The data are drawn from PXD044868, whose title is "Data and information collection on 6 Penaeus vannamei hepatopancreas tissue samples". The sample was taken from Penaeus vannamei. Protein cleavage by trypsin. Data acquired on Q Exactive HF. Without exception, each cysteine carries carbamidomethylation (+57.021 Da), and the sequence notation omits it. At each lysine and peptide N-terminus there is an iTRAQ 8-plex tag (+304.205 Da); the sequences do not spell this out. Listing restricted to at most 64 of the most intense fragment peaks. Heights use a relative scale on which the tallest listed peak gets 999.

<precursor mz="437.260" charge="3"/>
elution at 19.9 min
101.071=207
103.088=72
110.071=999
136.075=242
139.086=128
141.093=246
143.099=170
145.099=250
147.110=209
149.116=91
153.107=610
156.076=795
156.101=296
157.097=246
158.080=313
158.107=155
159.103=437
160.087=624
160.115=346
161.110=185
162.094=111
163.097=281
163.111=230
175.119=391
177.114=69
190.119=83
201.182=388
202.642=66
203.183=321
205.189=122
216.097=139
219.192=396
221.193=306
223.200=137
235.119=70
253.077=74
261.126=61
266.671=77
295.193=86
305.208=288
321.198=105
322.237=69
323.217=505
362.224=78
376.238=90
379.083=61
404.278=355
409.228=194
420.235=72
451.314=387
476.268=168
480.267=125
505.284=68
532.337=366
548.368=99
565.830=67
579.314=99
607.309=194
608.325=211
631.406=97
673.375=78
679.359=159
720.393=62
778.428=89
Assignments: 101.071 [imm. Q]; 110.071 [imm. H]; 175.119 [y1]; 404.278 [b1]; 409.228 [y3]; 480.267 [y4]; 532.337 [b2]; 608.325 [y5]; 631.406 [b3]; 679.359 [y6]; 778.428 [y7]
Proposed sequence: VQVAQAPHR (99%)
Mods: only the fixed ones | Intensity explained: 23% | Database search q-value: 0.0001 | Protein: Putative hydroxypyruvate isomerase (C7M84_022243, A0A423U790) | Residues: 384-392 | Neutral mass: 1308.758 Da | Peptide ends: one end was not made by the enzyme | Stretches of unproven order: P7-H8